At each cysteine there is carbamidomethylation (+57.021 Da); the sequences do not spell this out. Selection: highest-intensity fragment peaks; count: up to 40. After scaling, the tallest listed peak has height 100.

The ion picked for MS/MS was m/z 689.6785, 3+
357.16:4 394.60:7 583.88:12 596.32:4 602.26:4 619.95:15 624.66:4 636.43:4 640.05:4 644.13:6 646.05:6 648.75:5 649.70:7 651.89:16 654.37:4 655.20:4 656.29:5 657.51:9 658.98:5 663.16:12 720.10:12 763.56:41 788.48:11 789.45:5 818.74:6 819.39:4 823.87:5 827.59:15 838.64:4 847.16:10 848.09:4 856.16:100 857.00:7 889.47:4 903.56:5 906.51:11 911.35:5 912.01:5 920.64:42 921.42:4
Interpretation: GGLEGQSSISM(+15.99)TDPQFLKR
Probability correct: 0.90
Not ruled out: none
Mods: oxidation on M11
Formula: C87H143N25O31S
Calculated monoisotopic mass: 2066.0103 Da
Error: +1.7 ppm
Intensity explained: 63%
Cleavages seen: 9 of 18
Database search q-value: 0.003
Source protein: Leucine-rich repeat-containing protein 7 (Lrrc7, Q80TE7)
Residues: 1150-1168
Taxon: Mus musculus
Observed mass: 2066.014 Da
Order not fixed by the main ion series: S8-I9, S10-T12, P14-R19
What each peak is: 357.16 b4+; 619.95 y10++; 651.89 y17+++; 720.10 y12++; 763.56 y13++; 788.48 y6+; 789.45 y6+ iso1; 827.59 y14++; 847.16 y15-H2O++; 856.16 y15++; 903.56 y7+; 920.64 y16++

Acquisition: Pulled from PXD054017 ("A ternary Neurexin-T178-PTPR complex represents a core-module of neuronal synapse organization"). Organisms in this study: Mus musculus and Rattus norvegicus. Brain or neuron membrane fractions solubilized in CL-91, affinity-purified, run briefly on SDS-PAGE, lanes cut in two sections, in-gel trypsin digest; nanoLC C18, acetic acid/acetonitrile gradient, Orbitrap Elite (CID top10) or Q Exactive HF-X (HCD top25), positive mode. Enzyme: trypsin. The fragmentation method was CID. Low-resolution MS/MS; allow 0.5 m/z on fragment masses.